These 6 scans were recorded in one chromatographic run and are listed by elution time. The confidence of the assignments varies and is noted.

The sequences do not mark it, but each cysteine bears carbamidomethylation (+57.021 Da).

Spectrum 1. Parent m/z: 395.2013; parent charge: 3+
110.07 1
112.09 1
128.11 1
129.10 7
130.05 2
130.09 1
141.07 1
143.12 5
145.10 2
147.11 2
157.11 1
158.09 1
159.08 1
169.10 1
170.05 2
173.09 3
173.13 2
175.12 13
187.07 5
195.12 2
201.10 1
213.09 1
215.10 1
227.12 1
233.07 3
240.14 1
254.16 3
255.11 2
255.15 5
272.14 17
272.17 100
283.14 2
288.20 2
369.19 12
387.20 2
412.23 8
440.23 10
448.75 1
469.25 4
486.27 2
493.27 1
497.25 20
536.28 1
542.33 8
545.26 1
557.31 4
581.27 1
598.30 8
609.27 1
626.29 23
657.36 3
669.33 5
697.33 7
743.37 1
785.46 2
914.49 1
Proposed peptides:
#1 RDPAGEAVDPR via the M+1 peak | 0.99
Molecular formula: C48H79N17O18
Intensity explained: 81%
Order taken from the database: R1-D2
What each peak is: [(175.12, "y1"), (272.17, "y2"), (387.20, "y3"), (486.27, "y4"), (557.31, "y5"), (743.37, "y7"), (272.14, "b2"), (369.19, "b3"), (440.23, "b4"), (497.25, "b5"), (626.29, "b6"), (697.33, "b7"), (157.11, "y1-18"), (158.09, "y1-17"), (254.16, "y2-18"), (255.15, "y2-17"), (255.11, "b2-17"), (609.27, "b6-17"), (412.23, "a4"), (469.25, "a5"), (598.30, "a6"), (669.33, "a7"), (159.08, "int(GE-28)"), (169.10, "int(PA)"), (187.07, "int(GE)"), (213.09, "int(DP)"), (215.10, "int(VD)"), (112.09, "R-17 immonium")]

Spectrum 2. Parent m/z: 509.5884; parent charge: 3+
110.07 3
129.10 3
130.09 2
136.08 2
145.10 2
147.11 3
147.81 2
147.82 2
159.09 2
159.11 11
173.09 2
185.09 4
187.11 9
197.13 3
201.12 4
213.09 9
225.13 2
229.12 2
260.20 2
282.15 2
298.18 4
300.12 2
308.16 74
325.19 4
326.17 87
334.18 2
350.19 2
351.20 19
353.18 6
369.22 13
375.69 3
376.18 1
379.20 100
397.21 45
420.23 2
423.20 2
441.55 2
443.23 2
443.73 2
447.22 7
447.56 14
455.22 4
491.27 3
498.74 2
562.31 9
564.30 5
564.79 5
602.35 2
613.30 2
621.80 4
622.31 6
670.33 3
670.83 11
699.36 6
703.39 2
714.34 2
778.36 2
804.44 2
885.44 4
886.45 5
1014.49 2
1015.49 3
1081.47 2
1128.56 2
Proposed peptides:
#1 VSPDLEWHAACLK via the M+1 peak | 0.90
Molecular formula: C68H104N18O20S
Intensity explained: 23%
Order taken from the database: V1-S2
What each peak is: [(147.11, "y1"), (260.20, "y2"), (420.23, "y3"), (491.27, "y4"), (562.31, "y5"), (699.36, "y6"), (350.19, "y6(2+)"), (885.44, "y7"), (443.23, "y7(2+)"), (1014.49, "y8"), (564.30, "y9(2+)"), (621.80, "y10(2+)"), (670.33, "y11(2+)"), (447.22, "y11(3+)"), (187.11, "b2"), (129.10, "y1-18"), (130.09, "y1-17"), (498.74, "y8-18(2+)"), (159.11, "a2"), (110.07, "H immonium"), (159.09, "W immonium"), (443.73, "y7(2+) isotope"), (447.56, "y11(3+) isotope"), (622.31, "y10(2+) isotope"), (670.83, "y11(2+) isotope"), (886.45, "y7 isotope")]

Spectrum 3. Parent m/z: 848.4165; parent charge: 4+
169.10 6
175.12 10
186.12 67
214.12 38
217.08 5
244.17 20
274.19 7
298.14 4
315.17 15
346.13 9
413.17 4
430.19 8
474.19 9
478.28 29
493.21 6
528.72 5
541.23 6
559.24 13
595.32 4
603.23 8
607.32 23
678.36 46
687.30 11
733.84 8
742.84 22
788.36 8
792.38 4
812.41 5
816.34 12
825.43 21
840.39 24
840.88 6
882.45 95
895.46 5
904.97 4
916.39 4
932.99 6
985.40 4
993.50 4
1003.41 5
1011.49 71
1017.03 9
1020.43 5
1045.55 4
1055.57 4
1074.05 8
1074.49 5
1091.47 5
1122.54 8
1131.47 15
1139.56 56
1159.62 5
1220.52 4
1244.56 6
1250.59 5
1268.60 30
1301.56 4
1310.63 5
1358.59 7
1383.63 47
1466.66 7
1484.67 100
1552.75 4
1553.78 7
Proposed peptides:
#1 REEESGGGGGSAGLGGPAGLAAPDLGDFPPAGR[Methyl]GDPK | 0.25
#2 REEESGGGGGSAGLGGPAGLAAPDLGDFPPAGRGD[Methyl]PK | 0.10
What each peak is (top candidate): [(244.17, "y2"), (1055.57, "y10"), (1552.75, "y15"), (812.41, "y16(2+)"), (932.99, "y19(2+)"), (1017.03, "y21(2+)"), (678.36, "y21(3+)"), (1045.55, "y22(2+)"), (1074.05, "y23(2+)"), (916.39, "b10"), (1003.41, "b11"), (1131.47, "b13"), (1244.56, "b14"), (1301.56, "b15"), (1358.59, "b16"), (1011.49, "b34(3+)"), (895.46, "y18-18(2+)"), (985.40, "b11-18"), (493.21, "b11-18(2+)"), (528.72, "b12-18(2+)"), (840.39, "b20-17(2+)"), (346.13, "int(EES)")]

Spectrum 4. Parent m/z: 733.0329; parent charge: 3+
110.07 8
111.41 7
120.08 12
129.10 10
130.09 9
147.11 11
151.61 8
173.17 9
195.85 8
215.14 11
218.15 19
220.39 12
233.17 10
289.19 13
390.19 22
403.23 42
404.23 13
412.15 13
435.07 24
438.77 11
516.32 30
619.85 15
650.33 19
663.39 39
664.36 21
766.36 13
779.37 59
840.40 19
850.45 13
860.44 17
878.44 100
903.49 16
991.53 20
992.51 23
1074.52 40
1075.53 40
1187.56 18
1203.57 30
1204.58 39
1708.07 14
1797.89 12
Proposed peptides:
#1 FITDNTVEERIVERAEM[Oxidation]K via the M+1 peak | 0.80
#2 FITDN[Deamidated]TVEERIVERAEM[Oxidation]K | 0.05
What each peak is (top candidate): [(147.11, "y1"), (650.33, "y5"), (779.37, "y6"), (390.19, "y6(2+)"), (878.44, "y7"), (991.53, "y8"), (860.44, "y14(2+)"), (129.10, "y1-18"), (130.09, "y1-17"), (233.17, "a2"), (120.08, "F immonium")]

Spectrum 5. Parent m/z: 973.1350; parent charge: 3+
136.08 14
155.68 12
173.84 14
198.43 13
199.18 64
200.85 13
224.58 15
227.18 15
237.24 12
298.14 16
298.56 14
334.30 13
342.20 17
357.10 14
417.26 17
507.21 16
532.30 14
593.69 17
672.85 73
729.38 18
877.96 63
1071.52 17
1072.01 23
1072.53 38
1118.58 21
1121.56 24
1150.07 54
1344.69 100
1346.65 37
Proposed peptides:
#1 LIDDYGVEEEPAELPEGTS[Formyl]LTVDNKR | 0.20
#2 LIDDYGVEEEPAELPEGT[Formyl]SLTVDNKR | 0.10
#3 LIDDYGVEEEPAELPEGTSLT[Formyl]VDNKR | 0.10
What each peak is (top candidate): [(417.26, "y3"), (1118.58, "y10"), (1344.69, "y12"), (672.85, "y12(2+)"), (729.38, "y13(2+)"), (877.96, "y16(2+)"), (1071.52, "y19(2+)"), (227.18, "b2"), (342.20, "b3"), (199.18, "a2"), (298.14, "int(EPA)"), (507.21, "int(IDDY)"), (136.08, "Y immonium")]

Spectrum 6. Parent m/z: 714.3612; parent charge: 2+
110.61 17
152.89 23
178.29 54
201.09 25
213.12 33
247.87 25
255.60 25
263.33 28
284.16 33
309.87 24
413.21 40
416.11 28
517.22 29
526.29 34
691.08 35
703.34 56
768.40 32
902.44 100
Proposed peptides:
#1 [Formyl]-IAAEIAQAEEQAR | 0.40
What each peak is: [(703.34, "y6"), (902.44, "y8"), (213.12, "b2"), (284.16, "b3"), (413.21, "b4"), (526.29, "b5"), (201.09, "int(AE)")]

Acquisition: Species: Homo sapiens. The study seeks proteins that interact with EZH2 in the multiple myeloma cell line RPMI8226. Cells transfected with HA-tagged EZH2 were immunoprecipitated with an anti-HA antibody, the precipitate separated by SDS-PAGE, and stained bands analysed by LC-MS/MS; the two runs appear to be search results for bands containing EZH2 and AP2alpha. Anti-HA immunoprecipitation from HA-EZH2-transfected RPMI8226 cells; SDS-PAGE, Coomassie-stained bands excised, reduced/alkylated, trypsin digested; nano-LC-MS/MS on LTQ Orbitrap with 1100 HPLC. Sample conditions: strain: RPMI8226; material: myeloma cell line immunoprecipitate; genotype: transfected with HA-EZH2 plasmid; treatment: anti-HA immunoprecipitation (bait HA-EZH2); extract: anti-HA immunoprecipitate, SDS-PAGE gel band, trypsin digest. Proteolysis: trypsin. For these measurements the instrument was LTQ Orbitrap and fragmentation was done by HCD.